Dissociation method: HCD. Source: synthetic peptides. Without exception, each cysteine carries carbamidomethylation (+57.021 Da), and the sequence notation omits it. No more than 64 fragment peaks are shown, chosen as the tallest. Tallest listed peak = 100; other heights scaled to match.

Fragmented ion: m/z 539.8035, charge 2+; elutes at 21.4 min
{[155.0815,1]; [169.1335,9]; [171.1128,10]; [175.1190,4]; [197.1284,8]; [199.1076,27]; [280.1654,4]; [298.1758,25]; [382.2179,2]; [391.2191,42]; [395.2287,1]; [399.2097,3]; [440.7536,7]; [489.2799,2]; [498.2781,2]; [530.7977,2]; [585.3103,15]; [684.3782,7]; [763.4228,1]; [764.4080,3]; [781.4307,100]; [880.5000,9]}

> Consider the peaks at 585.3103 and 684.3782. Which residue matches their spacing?
That is a gap of 99.0679, so it matches valine (V) (residue mass 99.0684).

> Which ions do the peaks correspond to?
y1 175.1190
y3 399.2097
y4 498.2781
y5 585.3103
y6 684.3782
y7 781.4307
y7++ 391.2191
y8 880.5000
y8++ 440.7536
y9++ 489.2799
b2 199.1076
b3 298.1758
b4 395.2287
y7-H2O 763.4228
y7-NH3 764.4080
y7-H2O++ 382.2179
b3-H2O 280.1654
a2 171.1128
parent-H2O++ 530.7977
int. PV-CO 169.1335
int. PV 197.1284

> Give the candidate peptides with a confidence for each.
1) TPVPVSVSHR | high, 99%

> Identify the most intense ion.
At m/z 781.4307: y7, corresponding to the last 7 residues (PVSVSHR), charge 1+.

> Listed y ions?
y1, y3, y4, y5, y6, y7, y8 and y9.